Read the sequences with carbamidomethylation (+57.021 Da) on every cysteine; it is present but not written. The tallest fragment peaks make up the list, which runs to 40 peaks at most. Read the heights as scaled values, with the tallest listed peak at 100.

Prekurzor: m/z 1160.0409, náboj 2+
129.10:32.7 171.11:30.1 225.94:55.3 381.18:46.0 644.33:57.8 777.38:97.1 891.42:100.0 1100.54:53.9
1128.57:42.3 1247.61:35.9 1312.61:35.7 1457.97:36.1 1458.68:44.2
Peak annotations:
* 381.18 = y3
* 777.38 = y7
* 891.42 = y8
* 1458.68 = y12
* 171.11 = b2
* 129.10 = y1-H2O
* 1100.54 = y10-CH4SO
* 1247.61 = y11-CH4SO
What it could be:
1. AVANETGAFFFCINGPEIM(ox)SK, fairly high
PTMs: oxidation on M19; Chemical formula: C103H155N25O32S2; Calculated monoisotopic mass: 2318.0711 Da; Error: -1.7 ppm; Bond coverage: 5 of 20; Neutral mass: 2318.067 Da

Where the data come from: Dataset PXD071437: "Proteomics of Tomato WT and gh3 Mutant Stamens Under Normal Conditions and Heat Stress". The origin of the sample is Solanum lycopersicum. Enzyme used for proteolysis: trypsin. Acquired on Q Exactive.